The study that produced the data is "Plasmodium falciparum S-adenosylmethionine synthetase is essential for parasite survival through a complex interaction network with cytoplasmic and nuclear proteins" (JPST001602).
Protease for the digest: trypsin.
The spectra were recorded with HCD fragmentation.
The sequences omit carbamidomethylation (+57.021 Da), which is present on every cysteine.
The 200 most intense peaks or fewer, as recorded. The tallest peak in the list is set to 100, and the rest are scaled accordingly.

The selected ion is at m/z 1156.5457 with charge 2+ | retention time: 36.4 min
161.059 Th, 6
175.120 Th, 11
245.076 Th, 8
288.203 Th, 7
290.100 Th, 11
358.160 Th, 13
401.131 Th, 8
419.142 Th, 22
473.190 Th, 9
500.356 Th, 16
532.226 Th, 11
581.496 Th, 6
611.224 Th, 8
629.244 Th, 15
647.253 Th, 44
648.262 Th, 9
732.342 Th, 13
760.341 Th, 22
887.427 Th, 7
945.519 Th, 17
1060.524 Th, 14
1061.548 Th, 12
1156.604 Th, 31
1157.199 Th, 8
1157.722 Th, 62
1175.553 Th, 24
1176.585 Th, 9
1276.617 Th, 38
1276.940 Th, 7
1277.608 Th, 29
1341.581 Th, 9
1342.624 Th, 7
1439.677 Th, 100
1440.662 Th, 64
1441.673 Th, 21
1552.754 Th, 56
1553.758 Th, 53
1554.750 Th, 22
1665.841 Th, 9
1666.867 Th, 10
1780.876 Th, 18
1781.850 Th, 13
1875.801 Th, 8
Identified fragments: 175.12 -> y1+; 245.08 -> int DE; 288.20 -> y2+; 290.10 -> b3+; 358.16 -> int DEL; 401.13 -> b4-H2O+; 419.14 -> b4+; 473.19 -> int DELD; 500.36 -> y4+; 532.23 -> b5+; 629.24 -> b6-H2O+; 647.25 -> b6+; 648.26 -> b6+ M+1; 732.34 -> a7+; 760.34 -> b7+; 945.52 -> y8+; 1060.52 -> y9+; 1175.55 -> y10+; 1276.62 -> y11+; 1439.68 -> y12+; 1552.75 -> y13+; 1553.76 -> y13+ M+1; 1554.75 -> y13+ M+2; 1665.84 -> y14+; 1780.88 -> y15+
Plausible peptides:
* SSDELDIIYTDDNSEDLVLR (0.99)
Modifications: none | Formula: C97H154N24O41 | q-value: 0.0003 | Measured neutral mass: 2311.077 Da